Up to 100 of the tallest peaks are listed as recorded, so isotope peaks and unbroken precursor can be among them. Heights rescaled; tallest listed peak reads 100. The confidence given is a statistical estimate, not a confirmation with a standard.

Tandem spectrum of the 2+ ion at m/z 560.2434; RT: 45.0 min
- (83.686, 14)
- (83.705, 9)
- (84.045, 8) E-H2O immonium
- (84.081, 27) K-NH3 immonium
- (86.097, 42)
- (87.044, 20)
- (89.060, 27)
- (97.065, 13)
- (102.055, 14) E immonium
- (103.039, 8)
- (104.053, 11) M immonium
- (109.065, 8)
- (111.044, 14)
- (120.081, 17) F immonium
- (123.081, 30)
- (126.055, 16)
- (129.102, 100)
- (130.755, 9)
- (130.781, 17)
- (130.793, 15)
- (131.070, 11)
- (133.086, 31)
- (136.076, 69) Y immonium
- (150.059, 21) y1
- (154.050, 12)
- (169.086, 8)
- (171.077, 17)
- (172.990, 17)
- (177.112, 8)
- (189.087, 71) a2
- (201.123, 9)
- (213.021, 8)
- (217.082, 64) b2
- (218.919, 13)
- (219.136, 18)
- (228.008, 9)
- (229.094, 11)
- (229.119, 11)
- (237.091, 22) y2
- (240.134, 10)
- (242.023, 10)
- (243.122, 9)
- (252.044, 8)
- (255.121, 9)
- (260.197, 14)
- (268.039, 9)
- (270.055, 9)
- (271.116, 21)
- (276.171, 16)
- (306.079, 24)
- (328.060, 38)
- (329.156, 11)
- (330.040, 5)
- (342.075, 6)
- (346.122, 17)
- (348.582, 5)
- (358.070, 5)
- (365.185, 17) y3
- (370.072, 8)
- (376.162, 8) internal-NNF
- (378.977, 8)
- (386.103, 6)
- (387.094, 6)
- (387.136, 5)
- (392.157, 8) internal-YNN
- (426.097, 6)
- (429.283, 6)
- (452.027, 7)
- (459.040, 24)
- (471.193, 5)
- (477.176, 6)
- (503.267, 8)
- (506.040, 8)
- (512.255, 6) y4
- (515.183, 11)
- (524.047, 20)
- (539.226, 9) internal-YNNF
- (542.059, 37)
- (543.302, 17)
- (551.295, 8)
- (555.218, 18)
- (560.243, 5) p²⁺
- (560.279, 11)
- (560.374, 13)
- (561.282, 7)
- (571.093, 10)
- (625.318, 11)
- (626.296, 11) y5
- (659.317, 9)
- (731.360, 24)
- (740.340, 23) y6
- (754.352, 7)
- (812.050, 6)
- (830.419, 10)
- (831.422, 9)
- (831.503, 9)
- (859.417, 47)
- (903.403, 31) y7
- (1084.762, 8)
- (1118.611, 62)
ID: SEYNNFKSM - almost certain
Formula: C48H70N12O17S; Calculated mass: 1118.4703 Da; Precursor error: +1.8 ppm; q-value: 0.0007; Organism: Homo sapiens; Order not shown by the fragments: S1-E2

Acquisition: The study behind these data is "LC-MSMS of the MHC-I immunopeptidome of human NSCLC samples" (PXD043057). Taxon: Homo sapiens. Digestion protocol: none (no protease). What were the spectra measured on? orbitrap.